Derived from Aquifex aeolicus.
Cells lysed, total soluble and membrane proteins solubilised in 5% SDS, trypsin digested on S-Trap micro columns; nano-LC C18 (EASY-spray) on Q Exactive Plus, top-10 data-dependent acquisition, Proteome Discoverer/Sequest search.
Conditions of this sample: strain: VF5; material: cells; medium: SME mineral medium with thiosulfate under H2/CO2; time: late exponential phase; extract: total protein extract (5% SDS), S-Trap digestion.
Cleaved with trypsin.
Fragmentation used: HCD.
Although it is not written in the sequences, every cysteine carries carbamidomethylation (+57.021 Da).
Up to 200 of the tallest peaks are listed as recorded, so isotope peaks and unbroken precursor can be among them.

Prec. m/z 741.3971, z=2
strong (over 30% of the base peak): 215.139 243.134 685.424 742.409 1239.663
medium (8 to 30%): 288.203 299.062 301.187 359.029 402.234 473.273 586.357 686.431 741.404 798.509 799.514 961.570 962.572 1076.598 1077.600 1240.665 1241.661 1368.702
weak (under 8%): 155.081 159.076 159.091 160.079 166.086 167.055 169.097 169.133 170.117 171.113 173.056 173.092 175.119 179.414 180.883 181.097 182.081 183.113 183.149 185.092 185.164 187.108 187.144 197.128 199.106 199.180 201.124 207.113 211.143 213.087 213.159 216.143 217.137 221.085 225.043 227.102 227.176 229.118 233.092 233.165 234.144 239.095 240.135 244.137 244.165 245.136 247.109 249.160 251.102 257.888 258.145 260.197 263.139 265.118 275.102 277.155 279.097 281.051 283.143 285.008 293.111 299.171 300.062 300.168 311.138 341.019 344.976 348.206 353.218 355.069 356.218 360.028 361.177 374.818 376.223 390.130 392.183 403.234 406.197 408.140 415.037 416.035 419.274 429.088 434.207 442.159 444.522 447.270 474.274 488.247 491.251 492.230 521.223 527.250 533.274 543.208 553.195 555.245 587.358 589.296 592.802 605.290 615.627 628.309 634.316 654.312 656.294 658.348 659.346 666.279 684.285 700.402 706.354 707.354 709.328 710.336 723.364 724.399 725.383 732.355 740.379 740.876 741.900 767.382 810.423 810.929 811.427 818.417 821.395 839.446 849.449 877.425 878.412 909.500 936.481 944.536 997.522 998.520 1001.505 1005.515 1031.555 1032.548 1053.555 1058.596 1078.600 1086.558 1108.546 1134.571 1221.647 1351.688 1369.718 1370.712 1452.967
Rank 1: IEYDYLVIATGPK, probability 0.99
Monoisotopic mass: 1480.7813 Da
Share of listed intensity explained: 55%
Bond coverage: 11 of 12
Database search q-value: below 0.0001
From protein: Sulfide-quinone reductase (sqr, O67931)
Residues: 96-108
Precursor neutral mass: 1480.780 Da
Stretches of unproven order: P12-K13
Fragment annotation: 155.081 (int(GP)), 159.076 (int(TG)), 173.092 (int(AT)), 185.164 (int(LV-28)), 213.159 (int(LV)), 215.139 (a2), 216.143 (a2 13C), 243.134 (b2), 244.137 (b2 13C), 244.165 (y2), 249.160 (int(YL-28)), 251.102 (int(YD-28)), 265.118 (int(EY-28)), 275.102 (int(EY-18)), 277.155 (int(YL)), 279.097 (int(YD)), 293.111 (int(EY)), 301.187 (y3), 376.223 (int(YLV)), 390.130 (int(EYD-18)), 392.183 (int(DYL)), 402.234 (y4), 403.234 (y4 13C), 406.197 (b3), 408.140 (int(EYD)), 442.159 (int(YDY)), 473.273 (y5), 474.274 (y5 13C), 491.251 (int(DYLV)), 521.223 (b4), 555.245 (int(YDYL)), 586.357 (y6), 587.358 (y6 13C), 656.294 (a5), 666.279 (b5-18), 684.285 (b5), 685.424 (y7), 686.431 (y7 13C), 798.509 (y8), 799.514 (y8 13C), 944.536 (y9-17), 961.570 (y9), 962.572 (y9 13C), 1058.596 (y10-18), 1076.598 (y10), 1077.600 (y10 13C), 1078.600 (y10 13C2), 1221.647 (y11-18), 1239.663 (y11), 1240.665 (y11 13C), 1241.661 (y11 13C2), 1351.688 (y12-17), 1368.702 (y12)